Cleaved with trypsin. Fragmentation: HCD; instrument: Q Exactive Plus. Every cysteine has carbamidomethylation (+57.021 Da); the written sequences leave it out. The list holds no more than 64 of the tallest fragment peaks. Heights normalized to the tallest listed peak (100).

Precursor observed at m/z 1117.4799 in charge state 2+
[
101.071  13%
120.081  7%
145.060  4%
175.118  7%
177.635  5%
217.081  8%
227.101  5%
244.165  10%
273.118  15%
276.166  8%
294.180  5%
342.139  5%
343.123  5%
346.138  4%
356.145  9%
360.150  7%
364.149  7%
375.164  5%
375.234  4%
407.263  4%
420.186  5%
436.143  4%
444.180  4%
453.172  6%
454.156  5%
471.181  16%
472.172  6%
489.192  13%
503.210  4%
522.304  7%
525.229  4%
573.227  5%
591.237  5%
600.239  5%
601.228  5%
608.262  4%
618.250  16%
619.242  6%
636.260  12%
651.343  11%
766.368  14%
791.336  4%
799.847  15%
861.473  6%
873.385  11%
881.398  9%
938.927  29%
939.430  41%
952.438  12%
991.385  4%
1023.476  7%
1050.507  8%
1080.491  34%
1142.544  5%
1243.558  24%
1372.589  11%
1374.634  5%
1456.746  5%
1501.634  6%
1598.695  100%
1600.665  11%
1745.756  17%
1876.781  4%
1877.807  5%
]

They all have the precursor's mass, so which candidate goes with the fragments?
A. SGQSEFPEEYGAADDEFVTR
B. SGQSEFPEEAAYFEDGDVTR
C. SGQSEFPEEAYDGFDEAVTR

Candidate A: SGQSEFPEEYGAADDEFVTR. Matched fragment ions of the b and y series: 23 for A, 16 for B and 16 for C.

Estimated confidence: 99%
Peak assignments:
- immonium Q, 101.07
- immonium F, 120.08
- b2, 145.06
- y1, 175.12
- int. SE, 217.08
- int. PE, 227.10
- b3, 273.12
- y2, 276.17
- b4-H2O, 342.14
- b4-NH3, 343.12
- int. SEF-H2O, 346.14
- int. PEE, 356.15
- b4, 360.15
- int. SEF, 364.15
- y3, 375.23
- b5-H2O, 471.18
- b5-NH3, 472.17
- b5, 489.19
- int. EFPE, 503.21
- y4, 522.30
- a6, 608.26
- b6-H2O, 618.25
- b6-NH3, 619.24
- b6, 636.26
- y5, 651.34
- y6, 766.37
- y14-NH3++, 791.34
- y14++, 799.85
- y15++, 873.39
- y7, 881.40
- y8, 952.44
- b9, 991.39
- y9, 1023.48
- y10, 1080.49
- y11, 1243.56
- y12, 1372.59
- y13, 1501.63
- y14, 1598.70
- y15, 1745.76